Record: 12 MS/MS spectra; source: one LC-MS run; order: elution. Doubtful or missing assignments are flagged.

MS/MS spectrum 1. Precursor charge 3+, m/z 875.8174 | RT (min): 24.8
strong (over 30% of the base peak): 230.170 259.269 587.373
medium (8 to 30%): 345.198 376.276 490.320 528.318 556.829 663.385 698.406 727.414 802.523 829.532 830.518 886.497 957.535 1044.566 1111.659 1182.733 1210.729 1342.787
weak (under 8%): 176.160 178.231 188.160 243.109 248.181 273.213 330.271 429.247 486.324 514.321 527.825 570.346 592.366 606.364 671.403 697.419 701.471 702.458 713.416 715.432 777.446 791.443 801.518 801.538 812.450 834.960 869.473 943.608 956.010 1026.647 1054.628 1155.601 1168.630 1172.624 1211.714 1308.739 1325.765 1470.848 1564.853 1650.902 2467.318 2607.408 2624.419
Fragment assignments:
376.276  y1 +K[TMT6plex]
490.320  y2 +N
587.373  y3 +P
715.432  y4 +Q
886.497  y6 +GN
957.535  y7 +A
1044.566  y8 +S
1172.624  y9 +Q
345.198  b1 +[TMT6plex]-N[Deamidated]
702.458  b2 +K[TMT6plex]
830.518  b3 +Q
528.318  b5++ +PQ
556.829  b6++ +G
1211.714  b7 +V
606.364  b7++
1325.765  b8 +N
663.385  b8++
727.414  b9++ +Q
791.443  b10++ +Q
834.960  b11++ +S
956.010  b14++ +AGN
570.346  y3-NH3
697.419  y4-H2O
698.406  y4-NH3
812.450  y5-NH3
869.473  y6-NH3
1155.601  y9-NH3
1308.739  b8-NH3
1564.853  b10-NH3
1650.902  b11-H2O
802.523  a3
243.109  int(NQ)
486.324  int(K[TMT6plex]Q)
230.170  cleaved tag
Peptide: [TMT6plex]-N[Deamidated]K[TMT6plex]QPQGVNQQSAGNQPNK[TMT6plex]
ID confidence: 0.95
Explained intensity: 56%; Bond coverage: 15 of 17; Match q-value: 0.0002

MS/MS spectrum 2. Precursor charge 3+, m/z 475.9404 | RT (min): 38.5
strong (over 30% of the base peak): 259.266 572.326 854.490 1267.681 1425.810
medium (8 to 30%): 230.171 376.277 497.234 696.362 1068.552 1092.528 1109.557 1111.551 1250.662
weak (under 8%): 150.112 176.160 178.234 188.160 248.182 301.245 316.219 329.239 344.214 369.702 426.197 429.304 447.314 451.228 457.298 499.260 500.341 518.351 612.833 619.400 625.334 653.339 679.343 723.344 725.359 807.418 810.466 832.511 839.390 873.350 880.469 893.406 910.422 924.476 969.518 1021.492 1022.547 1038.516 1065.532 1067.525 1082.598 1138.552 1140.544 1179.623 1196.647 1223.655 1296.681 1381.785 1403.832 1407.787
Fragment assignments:
376.277  y1 +K[TMT6plex]
447.314  y2 +A
518.351  y3 +A
619.400  y4 +T
832.511  y6 +VN
969.518  y7 +D[Cation:Na]
1082.598  y8 +L
344.214  b1 +[TMT6plex]-N
457.298  b2 +L
807.418  b5 +D[Cation:Na]VN
500.341  y3-H2O
316.219  a1
429.304  a2
1425.810  prec
230.171  cleaved tag
Peptide: [TMT6plex]-NLDVNTAAK[TMT6plex] and a sodium ion in place of a proton (+21.982 Da), position not fixed by the fragments
ID confidence: 0.40

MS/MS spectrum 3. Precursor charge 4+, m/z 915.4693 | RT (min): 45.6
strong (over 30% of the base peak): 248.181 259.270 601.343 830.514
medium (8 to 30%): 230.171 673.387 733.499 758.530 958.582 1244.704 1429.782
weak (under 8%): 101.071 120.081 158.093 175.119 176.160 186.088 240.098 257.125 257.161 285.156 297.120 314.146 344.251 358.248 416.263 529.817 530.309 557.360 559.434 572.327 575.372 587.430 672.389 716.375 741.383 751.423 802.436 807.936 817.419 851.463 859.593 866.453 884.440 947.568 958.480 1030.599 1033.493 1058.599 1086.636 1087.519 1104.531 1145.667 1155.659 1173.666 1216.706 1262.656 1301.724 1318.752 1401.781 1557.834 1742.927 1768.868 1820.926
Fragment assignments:
587.430  b1 +[TMT6plex]-K[TMT6plex]
358.248  b2++ +Q
830.514  b3 +N[Deamidated]
958.582  b4 +Q
1086.636  b5 +Q
1173.666  b6 +S
1244.704  b7 +A
1557.834  b11
1155.659  b6-H2O
559.434  a1
1145.667  a6
1216.706  a7
257.125  int(AGQ)
314.146  int(QGQ)
101.071  immonium Q
120.081  immonium F
230.171  cleaved tag
Peptide: [TMT6plex]-K[TMT6plex]QN[Deamidated]QQSAAGQGQFGTEFASETN[Deamidated]AQQVSK[TMT6plex]
ID confidence: 0.20
Alternative assignments: [TMT6plex]-K[TMT6plex]QN[Deamidated]QQSAAGQGQFGTEFASETNAQQVSK[TMT6plex] selected as M+1 (0.10); [TMT6plex]-K[TMT6plex]QN[Deamidated]QQSAAGQGQ[Deamidated]FGTEFASETNAQQVSK[TMT6plex] (0.10); [TMT6plex]-K[TMT6plex]QN[Deamidated]QQSAAGQGQFGTEFASETNAQ[Deamidated]QVSK[TMT6plex] (0.05)

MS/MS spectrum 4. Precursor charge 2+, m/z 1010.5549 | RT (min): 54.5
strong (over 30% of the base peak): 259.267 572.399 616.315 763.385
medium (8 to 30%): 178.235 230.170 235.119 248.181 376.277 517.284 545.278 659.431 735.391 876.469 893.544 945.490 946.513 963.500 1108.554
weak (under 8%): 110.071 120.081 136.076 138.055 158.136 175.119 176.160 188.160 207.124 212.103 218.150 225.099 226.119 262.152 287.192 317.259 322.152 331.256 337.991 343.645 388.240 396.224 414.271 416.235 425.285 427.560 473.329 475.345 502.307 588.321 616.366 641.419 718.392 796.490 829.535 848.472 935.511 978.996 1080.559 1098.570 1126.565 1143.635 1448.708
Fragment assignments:
376.277  y1 +K[TMT6plex]
475.345  y2 +V
572.399  y3 +P
659.431  y4 +S
796.490  y5 +H
893.544  y6 +P
1143.635  y8 +SY
287.192  b1 +[TMT6plex]-G
416.235  b2 +E
545.278  b3 +E
616.315  b4 +A
763.385  b5 +F
876.469  b6 +I
963.500  b7 +S
1126.565  b8 +Y
641.419  y4-H2O
945.490  b7-H2O
1108.554  b8-H2O
388.240  a2
517.284  a3
588.321  a4
735.391  a5
848.472  a6
935.511  a7
1098.570  a8
207.124  int(PH-CO)
225.099  int(HS)
235.119  int(PH)
322.152  int(PHS)
110.071  immonium H
120.081  immonium F
136.076  immonium Y
230.170  cleaved tag
Peptide: [TMT6plex]-GEEAFISYPHSPVK[TMT6plex] selected as M+1
ID confidence: 0.99
Explained intensity: 70%; Bond coverage: 13 of 13; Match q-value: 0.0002

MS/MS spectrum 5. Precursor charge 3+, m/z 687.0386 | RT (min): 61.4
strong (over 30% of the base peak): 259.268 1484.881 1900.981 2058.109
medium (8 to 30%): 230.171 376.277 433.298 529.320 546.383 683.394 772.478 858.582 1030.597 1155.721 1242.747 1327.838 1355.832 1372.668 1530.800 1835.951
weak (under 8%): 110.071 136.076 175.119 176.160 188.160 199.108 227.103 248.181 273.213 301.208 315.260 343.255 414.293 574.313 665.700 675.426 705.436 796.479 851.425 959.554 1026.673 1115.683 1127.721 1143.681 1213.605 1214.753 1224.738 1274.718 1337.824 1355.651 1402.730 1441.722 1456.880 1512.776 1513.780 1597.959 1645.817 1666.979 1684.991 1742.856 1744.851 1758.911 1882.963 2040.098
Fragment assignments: no ion series assigned
Peptide: unidentified

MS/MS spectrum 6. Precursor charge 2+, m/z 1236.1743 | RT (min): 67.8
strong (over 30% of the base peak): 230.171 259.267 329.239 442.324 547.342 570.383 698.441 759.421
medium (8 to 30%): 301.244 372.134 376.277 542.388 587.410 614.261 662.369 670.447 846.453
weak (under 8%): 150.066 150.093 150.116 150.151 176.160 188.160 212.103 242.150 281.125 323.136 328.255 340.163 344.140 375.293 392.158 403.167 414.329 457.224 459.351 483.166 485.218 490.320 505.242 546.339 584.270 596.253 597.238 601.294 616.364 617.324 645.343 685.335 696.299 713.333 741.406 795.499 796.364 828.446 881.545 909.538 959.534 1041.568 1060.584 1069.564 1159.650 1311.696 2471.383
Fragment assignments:
376.277  y1 +K[TMT6plex]
490.320  y2 +N
547.342  y3 +G
662.369  y4 +N[Deamidated]
759.421  y5 +P
846.453  y6 +S
959.534  y7 +I
1060.584  y8 +T
1159.650  y9 +V
329.239  b1 +[TMT6plex]-V
442.324  b2 +L
570.383  b3 +Q
698.441  b4 +Q
795.499  b5 +P
909.538  b6 +N
1069.564  b7 +C[Carbamidomethyl]
1311.696  b9 +LE
645.343  y4-NH3
828.446  y6-H2O
301.244  a1
414.329  a2
542.388  a3
670.447  a4
881.545  a6
1041.568  a7
212.103  int(PN)
242.150  int(LQ)
340.163  int(QPN)
372.134  int(PNC[Carbamidomethyl])
403.167  int(C[Carbamidomethyl]LE)
485.218  int(PNC[Carbamidomethyl]L)
614.261  int(PNC[Carbamidomethyl]LE)
713.333  int(PNC[Carbamidomethyl]LEV)
230.171  cleaved tag
Peptide: [TMT6plex]-VLQQPNC[Carbamidomethyl]LEVTISPN[Deamidated]GNK[TMT6plex] selected as M+1
ID confidence: 0.90
Explained intensity: 73%; Bond coverage: 16 of 17

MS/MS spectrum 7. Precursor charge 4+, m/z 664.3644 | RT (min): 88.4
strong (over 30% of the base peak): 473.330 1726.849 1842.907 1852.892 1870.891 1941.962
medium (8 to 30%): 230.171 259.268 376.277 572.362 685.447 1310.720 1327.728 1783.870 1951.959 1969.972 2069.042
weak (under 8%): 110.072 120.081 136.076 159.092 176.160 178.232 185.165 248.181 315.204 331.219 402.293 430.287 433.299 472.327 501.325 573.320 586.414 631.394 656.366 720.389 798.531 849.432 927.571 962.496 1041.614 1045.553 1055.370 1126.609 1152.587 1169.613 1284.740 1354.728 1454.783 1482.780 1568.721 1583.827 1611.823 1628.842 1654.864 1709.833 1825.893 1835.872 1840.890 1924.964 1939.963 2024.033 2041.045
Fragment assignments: no ion series assigned
Peptide: unknown

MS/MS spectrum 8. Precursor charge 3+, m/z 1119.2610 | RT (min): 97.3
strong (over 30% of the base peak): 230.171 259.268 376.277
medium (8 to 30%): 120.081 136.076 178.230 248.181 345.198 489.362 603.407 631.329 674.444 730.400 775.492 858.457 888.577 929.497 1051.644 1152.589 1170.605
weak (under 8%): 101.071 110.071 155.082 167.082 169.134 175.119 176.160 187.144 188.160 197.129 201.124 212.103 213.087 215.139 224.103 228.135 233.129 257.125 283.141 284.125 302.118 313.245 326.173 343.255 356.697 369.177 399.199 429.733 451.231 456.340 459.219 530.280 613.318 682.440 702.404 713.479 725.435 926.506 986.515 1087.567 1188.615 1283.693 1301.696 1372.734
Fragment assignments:
376.277  y1 +K[TMT6plex]
489.362  y2 +I
603.407  y3 +N
674.444  y4 +A
775.492  y5 +T
888.577  y6 +I
1051.644  y7 +Y
345.198  b1 +[TMT6plex]-N[Deamidated]
530.280  b3 +GQ
631.329  b4 +T
730.400  b5 +V
858.457  b6 +Q
929.497  b7 +A
986.515  b8 +G
1087.567  b9 +T
1188.615  b10 +T
1301.696  b11 +I
1372.734  b12 +A
613.318  b4-H2O
1170.605  b10-H2O
1283.693  b11-H2O
702.404  a5
187.144  int(TI-CO)
197.129  int(TI-H2O)
201.124  int(TV)
215.139  int(TI)
228.135  int(VQ)
257.125  int(QAG)
101.071  immonium Q
136.076  immonium Y
230.171  cleaved tag
Peptide: [TMT6plex]-N[Deamidated]GQTVQAGTTIAQTIDMDNLYITANIK[TMT6plex] selected as M+2
ID confidence: 0.90
Explained intensity: 58%; Bond coverage: 18 of 26

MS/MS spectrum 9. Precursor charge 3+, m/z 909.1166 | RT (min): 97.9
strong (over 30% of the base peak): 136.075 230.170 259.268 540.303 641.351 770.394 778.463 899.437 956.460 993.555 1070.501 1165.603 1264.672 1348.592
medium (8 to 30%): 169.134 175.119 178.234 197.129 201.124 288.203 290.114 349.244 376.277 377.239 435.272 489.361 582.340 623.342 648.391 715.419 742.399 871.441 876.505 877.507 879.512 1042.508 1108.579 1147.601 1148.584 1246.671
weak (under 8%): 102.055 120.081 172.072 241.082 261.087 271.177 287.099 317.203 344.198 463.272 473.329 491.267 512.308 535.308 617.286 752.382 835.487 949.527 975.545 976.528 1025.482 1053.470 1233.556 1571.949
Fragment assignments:
175.119  y1 +R
288.203  y2 +I
435.272  y3 +F
582.340  y4 +F
778.463  y6 +PV
879.512  y7 +T
993.555  y8 +N
1108.579  y9 +N[Deamidated]
1165.603  y10 +G
1264.672  y11 +V
377.239  b1 +[TMT6plex]-F
540.303  b2 +Y
641.351  b3 +T
770.394  b4 +E
899.437  b5 +E
956.460  b6 +G
1070.501  b7 +N
1233.556  b8 +Y
1348.592  b9 +D
271.177  y2-NH3
975.545  y8-H2O
976.528  y8-NH3
1147.601  y10-H2O
1148.584  y10-NH3
1246.671  y11-H2O
623.342  b3-H2O
752.382  b4-H2O
1053.470  b7-NH3
349.244  a1
512.308  a2
742.399  a4
871.441  a5
1042.508  a7
169.134  int(PV-CO)
172.072  int(GN)
197.129  int(PV)
287.099  int(GN[Deamidated]N)
344.198  int(PVF)
491.267  int(PVFF)
102.055  immonium E
120.081  immonium F
136.075  immonium Y
230.170  cleaved tag
Peptide: [TMT6plex]-FYTEEGNYDIVGN[Deamidated]NTPVFFIR
ID confidence: 0.99
Explained intensity: 78%; Bond coverage: 19 of 20; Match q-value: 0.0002

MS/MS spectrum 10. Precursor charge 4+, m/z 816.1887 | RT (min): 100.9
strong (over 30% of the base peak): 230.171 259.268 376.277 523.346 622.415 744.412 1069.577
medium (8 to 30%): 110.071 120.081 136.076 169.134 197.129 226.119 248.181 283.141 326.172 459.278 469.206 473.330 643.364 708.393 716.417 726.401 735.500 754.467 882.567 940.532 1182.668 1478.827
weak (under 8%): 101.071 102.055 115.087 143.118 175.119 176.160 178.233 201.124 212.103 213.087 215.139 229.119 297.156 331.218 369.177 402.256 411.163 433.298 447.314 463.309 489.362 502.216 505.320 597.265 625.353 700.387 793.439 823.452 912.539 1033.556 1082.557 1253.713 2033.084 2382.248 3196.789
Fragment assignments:
376.277  y1 +K[TMT6plex]
523.346  y2 +F
622.415  y3 +V
735.500  y4 +L
882.567  y5 +F
1253.713  y9
1478.827  y11 +PQ
331.218  b1 +[TMT6plex]-T
402.256  b2 +A
459.278  b3 +G
643.364  b5 +PS
744.412  b6 +T
940.532  b8 +PV
1069.577  b9 +E
1182.668  b10 +I
625.353  b5-H2O
726.401  b6-H2O
823.452  b7-H2O
716.417  a6
912.539  a8
169.134  int(PV-CO)
197.129  int(PV)
201.124  int(VE-CO)
215.139  int(IT)
226.119  int(PQ)
229.119  int(VE)
297.156  int(PQA)
326.172  int(PVE)
469.206  int(PQAGD)
597.265  int(PQAGDQ)
101.071  immonium Q
102.055  immonium E
120.081  immonium F
230.171  cleaved tag
Peptide: [TMT6plex]-TAGPSTPVEITGLN[Deamidated]DVPQAGDQFLVFK[TMT6plex] selected as M+1
ID confidence: 0.85
Explained intensity: 65%; Bond coverage: 15 of 26

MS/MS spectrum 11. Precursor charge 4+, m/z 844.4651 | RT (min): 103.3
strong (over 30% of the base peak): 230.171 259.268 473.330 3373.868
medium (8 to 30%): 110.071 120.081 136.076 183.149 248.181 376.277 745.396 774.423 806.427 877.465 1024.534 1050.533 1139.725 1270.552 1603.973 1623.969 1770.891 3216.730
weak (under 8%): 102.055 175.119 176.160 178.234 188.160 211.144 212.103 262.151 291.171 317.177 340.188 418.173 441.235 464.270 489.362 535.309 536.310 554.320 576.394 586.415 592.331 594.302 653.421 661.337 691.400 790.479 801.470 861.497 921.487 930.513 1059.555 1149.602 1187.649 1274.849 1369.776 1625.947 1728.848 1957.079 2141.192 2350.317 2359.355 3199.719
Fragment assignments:
376.277  y1 +K[TMT6plex]
576.394  y3 +TV
1274.849  y7
1957.079  y13
2141.192  y15 +AL
464.270  b2 +[TMT6plex]-SF
535.309  b3 +A
592.331  b4 +G
691.400  b5 +V
806.427  b6 +D
877.465  b7 +A
1024.534  b8 +F
102.055  immonium E
120.081  immonium F
230.171  cleaved tag
Peptide: [TMT6plex]-SFAGVDAFPIALNTNDVDK[TMT6plex]IVETVK[TMT6plex] and an aluminium ion in place of three protons (+23.958 Da), position not fixed by the fragments
ID confidence: 0.90

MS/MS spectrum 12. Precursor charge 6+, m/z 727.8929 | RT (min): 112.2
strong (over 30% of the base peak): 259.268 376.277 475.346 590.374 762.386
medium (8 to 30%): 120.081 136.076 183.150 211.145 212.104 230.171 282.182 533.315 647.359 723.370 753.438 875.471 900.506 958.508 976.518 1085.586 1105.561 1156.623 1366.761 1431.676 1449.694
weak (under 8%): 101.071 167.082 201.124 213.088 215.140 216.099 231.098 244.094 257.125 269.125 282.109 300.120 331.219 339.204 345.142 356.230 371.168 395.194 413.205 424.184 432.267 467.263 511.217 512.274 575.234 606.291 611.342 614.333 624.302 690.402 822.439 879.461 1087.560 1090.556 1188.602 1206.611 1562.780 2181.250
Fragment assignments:
376.277  y1 +K[TMT6plex]
475.346  y2 +V
590.374  y3 +D
753.438  y4 +Y
900.506  y5 +F
1085.586  y7 +GQ
1156.623  y8 +A
1366.761  y10 +PI
331.219  b1 +[TMT6plex]-T
432.267  b2 +T
533.315  b3 +T
647.359  b4 +N
762.386  b5 +D
875.471  b6 +I
976.518  b7 +T
1105.561  b8 +E
1206.611  b9 +T
1449.694  b11 +NE
1562.780  b12 +I
958.508  b7-H2O
1087.560  b8-H2O
1188.602  b9-H2O
1431.676  b11-H2O
183.150  int(IP-CO)
201.124  int(SL)
211.145  int(IP)
212.104  int(PN)
213.088  int(PD)
215.140  int(IT)
216.099  int(TN)
231.098  int(TE)
244.094  int(NE)
257.125  int(AGQ)
282.109  int(PDS-H2O)
282.182  int(PIA)
300.120  int(PDS)
339.204  int(PIAG)
345.142  int(ETN)
413.205  int(PDSL)
424.184  int(PNPD)
467.263  int(PIAGQ)
511.217  int(PNPDS)
512.274  int(PDSLV)
611.342  int(PDSLVV)
614.333  int(PIAGQF)
624.302  int(PNPDSL)
101.071  immonium Q
120.081  immonium F
136.076  immonium Y
230.171  cleaved tag
Peptide: [TMT6plex]-TTTNDITETNEIPNPDSLVVGQTIVIPIAGQFYDVK[TMT6plex] selected as M+1
ID confidence: 0.90
Alternative assignments: [TMT6plex]-TTTNDITETNEIPN[Deamidated]PDSLVVGQTIVIPIAGQFYDVK[TMT6plex] (0.05)
Either deamidation, or the instrument picked a heavier isotope.
Explained intensity: 87%; Bond coverage: 19 of 35; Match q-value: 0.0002

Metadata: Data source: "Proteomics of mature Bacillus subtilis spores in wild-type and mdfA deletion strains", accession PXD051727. In terms of species, the sample is from Bacillus subtilis PY79. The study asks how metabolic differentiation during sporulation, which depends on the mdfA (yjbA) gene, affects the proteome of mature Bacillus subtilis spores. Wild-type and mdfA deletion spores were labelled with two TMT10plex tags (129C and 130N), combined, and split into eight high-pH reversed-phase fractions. Recorded for this sample: strain: PY79; material: mature spores; extract: high pH reversed-phase peptide fraction; fraction: 4. Protein cleavage by trypsin. Which instrument? Orbitrap Fusion.